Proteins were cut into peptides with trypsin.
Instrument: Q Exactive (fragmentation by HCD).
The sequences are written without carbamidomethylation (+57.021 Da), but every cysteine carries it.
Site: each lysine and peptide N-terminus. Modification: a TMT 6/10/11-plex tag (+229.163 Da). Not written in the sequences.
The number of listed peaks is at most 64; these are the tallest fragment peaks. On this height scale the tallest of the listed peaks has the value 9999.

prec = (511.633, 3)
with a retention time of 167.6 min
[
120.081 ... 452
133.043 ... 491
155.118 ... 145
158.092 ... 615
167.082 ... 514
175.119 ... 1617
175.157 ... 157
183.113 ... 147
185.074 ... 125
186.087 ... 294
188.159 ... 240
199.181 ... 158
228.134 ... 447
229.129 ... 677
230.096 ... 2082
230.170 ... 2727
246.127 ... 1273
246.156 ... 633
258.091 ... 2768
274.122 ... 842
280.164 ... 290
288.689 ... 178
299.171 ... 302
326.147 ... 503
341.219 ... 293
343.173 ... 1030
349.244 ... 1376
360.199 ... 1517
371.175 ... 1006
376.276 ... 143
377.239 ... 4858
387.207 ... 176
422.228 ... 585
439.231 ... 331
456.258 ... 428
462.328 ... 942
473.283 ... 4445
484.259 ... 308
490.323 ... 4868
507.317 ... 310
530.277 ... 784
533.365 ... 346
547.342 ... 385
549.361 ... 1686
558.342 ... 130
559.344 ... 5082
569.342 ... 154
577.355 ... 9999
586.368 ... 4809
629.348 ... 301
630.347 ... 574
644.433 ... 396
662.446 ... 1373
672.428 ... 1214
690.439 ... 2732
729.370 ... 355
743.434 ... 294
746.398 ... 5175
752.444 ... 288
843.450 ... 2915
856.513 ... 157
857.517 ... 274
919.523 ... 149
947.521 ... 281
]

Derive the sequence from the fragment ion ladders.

The precursor ion (m/z 511.633, charge 3+) has a neutral mass of 1531.877 Da.

Starting from water plus a proton (19.018), the y series reads from the C-terminus:
y1 175.119: +156.101 = R
y2 246.156: +71.037 = A
y3 360.199: +114.043 = N
y4 473.283: +113.084 = L/I
y5 586.368: +113.085 = L/I
y6 746.398: +160.030 = C(+57.02)
y7 843.450: +97.052 = P
The last y ion falls 689.43 short of MH+, which corresponds to an unread stretch

Here is the b series, read from the N-terminus and starting from a proton (1.007):
b1 377.239: +376.232 = F with the terminal +229.16
b2 490.323: +113.084 = L/I
b3 577.355: +87.032 = S
b4 690.439: +113.084 = L/I
b6 947.521: +257.082 = perhaps C(+57.02) + P, or E + Q (order unknown)

The matched sequence, FLSLPCILNAR, has a theoretical mass of 1531.875 Da. Note that the steps do not separate L from I.

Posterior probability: 0.99
Peak identities: 175.119 (y1) | 246.156 (y2) | 360.199 (y3) | 473.283 (y4) | 586.368 (y5) | 746.398 (y6) | 843.450 (y7) | 422.228 (y7++) | 377.239 (b1) | 490.323 (b2) | 577.355 (b3) | 690.439 (b4) | 947.521 (b6) | 158.092 (y1-NH3) | 229.129 (y2-NH3) | 343.173 (y3-NH3) | 456.258 (y4-NH3) | 569.342 (y5-NH3) | 729.370 (y6-NH3) | 559.344 (b3-H2O) | 672.428 (b4-H2O) | 349.244 (a1) | 462.328 (a2) | 549.361 (a3) | 662.446 (a4) | 919.523 (a6) | 186.087 (int. NA) | 228.134 (int. LN) | 230.096 (int. PC-CO) | 246.127 (int. CI-CO) | 258.091 (int. PC) | 274.122 (int. CI) | 299.171 (int. LNA) | 341.219 (int. ILN) | 371.175 (int. LPC) | 387.207 (int. CIL) | 484.259 (int. LPCI) | 120.081 (imm F) | 133.043 (imm C(cam)) | 230.170 (tag ion)